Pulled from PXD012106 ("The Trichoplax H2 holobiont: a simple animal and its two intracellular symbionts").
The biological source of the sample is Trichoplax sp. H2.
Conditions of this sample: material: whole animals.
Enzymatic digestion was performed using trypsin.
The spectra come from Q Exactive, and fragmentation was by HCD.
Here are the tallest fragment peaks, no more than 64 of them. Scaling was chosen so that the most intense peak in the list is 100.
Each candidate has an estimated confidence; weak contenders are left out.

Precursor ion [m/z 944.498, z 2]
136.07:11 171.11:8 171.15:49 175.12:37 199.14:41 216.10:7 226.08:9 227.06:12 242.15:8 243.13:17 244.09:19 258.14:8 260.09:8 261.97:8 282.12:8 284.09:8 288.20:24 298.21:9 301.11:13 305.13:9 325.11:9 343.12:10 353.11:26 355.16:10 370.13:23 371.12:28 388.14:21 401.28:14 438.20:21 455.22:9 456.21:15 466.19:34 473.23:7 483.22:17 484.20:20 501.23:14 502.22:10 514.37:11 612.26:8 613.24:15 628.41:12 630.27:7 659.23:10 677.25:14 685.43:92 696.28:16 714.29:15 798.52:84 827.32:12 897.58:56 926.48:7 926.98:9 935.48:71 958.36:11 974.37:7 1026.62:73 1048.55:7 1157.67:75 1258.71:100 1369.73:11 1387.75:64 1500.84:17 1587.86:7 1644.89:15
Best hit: QDGSLETMEVLGNLILR
Estimated confidence: 99%
Monoisotopic mass: 1886.9772 Da
Matched intensity: 73%
Bonds covered: 15 of 16
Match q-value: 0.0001
Protein match: Coatomer subunit delta (TRIADDRAFT_61957, B3SCF9)
Location: 327-343
Observed mass: 1886.981 Da
Stretches of unproven order: Q1-D2
Fragment annotation: {"1258.71": "y11", "685.43": "y6", "798.52": "y7", "1157.67": "y10", "1026.62": "y9", "935.48": "p-18^2", "1387.75": "y12", "897.58": "y8", "175.12": "y1", "371.12": "b4-17", "288.20": "y2", "370.13": "b4-18", "388.14": "b4", "484.20": "b5-17", "244.09": "b2", "483.22": "b5-18", "243.13": "int(LE)", "1500.84": "y13", "714.29": "b7-17", "613.24": "b6-17", "1644.89": "y15", "401.28": "y3", "501.23": "b5", "301.11": "b3", "628.41": "y5", "227.06": "b2-17", "514.37": "y4", "226.08": "b2-18", "258.14": "int(GSL)", "612.26": "b6-18", "284.09": "b3-17", "171.11": "int(LG)", "260.09": "int(DGS)", "974.37": "b9-17", "216.10": "a2", "630.27": "b6", "1587.86": "y14", "473.23": "a5"}